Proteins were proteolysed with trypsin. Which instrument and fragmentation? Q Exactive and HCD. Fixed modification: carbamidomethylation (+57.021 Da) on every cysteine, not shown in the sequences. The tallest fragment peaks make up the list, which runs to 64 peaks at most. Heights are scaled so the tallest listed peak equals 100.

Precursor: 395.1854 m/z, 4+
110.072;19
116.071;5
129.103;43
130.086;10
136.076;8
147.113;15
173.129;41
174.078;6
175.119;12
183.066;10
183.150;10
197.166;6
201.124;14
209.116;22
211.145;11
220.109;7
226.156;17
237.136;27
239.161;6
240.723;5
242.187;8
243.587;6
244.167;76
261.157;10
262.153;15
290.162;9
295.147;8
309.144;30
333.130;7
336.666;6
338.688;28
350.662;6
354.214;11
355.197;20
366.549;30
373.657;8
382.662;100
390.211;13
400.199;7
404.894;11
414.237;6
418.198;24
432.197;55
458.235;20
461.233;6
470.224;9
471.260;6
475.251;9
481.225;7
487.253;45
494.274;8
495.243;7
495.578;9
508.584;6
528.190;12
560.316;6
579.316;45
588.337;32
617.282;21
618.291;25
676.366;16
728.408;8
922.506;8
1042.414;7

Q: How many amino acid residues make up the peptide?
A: 14 residues in total.

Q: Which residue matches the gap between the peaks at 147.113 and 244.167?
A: Peak-to-peak difference 97.054; matches proline (P), residue mass 97.053.

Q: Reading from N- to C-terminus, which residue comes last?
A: It is lysine (K).

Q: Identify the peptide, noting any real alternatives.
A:
- VHDAGHM[Oxidation]VPMDQPK | 0.99

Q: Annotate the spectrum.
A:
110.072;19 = imm. H
116.071;5 = none
129.103;43 = y1-H2O
130.086;10 = y1-NH3
136.076;8 = none
147.113;15 = y1
173.129;41 = none
174.078;6 = none
175.119;12 = none
183.066;10 = none
183.150;10 = none
197.166;6 = none
201.124;14 = none
209.116;22 = none
211.145;11 = none
220.109;7 = none
226.156;17 = y2-H2O
237.136;27 = b2
239.161;6 = none
240.723;5 = none
242.187;8 = none
243.587;6 = none
244.167;76 = y2
261.157;10 = none
262.153;15 = none
290.162;9 = none
295.147;8 = none
309.144;30 = b6^2+
333.130;7 = none
336.666;6 = none
338.688;28 = none
350.662;6 = none
354.214;11 = y3-H2O
355.197;20 = y3-NH3
366.549;30 = none
373.657;8 = b7-H2O^2+
382.662;100 = b7^2+
390.211;13 = none
400.199;7 = none
404.894;11 = none
414.237;6 = none
418.198;24 = none
432.197;55 = b8^2+
458.235;20 = none
461.233;6 = none
470.224;9 = y4-NH3
471.260;6 = none
475.251;9 = none
481.225;7 = y8^2+
487.253;45 = y4
494.274;8 = none
495.243;7 = none
495.578;9 = none
508.584;6 = none
528.190;12 = none
560.316;6 = none
579.316;45 = none
588.337;32 = none
617.282;21 = b6
618.291;25 = y5
676.366;16 = none
728.408;8 = none
922.506;8 = none
1042.414;7 = none

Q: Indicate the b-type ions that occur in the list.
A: b2, b6, b7 and b8.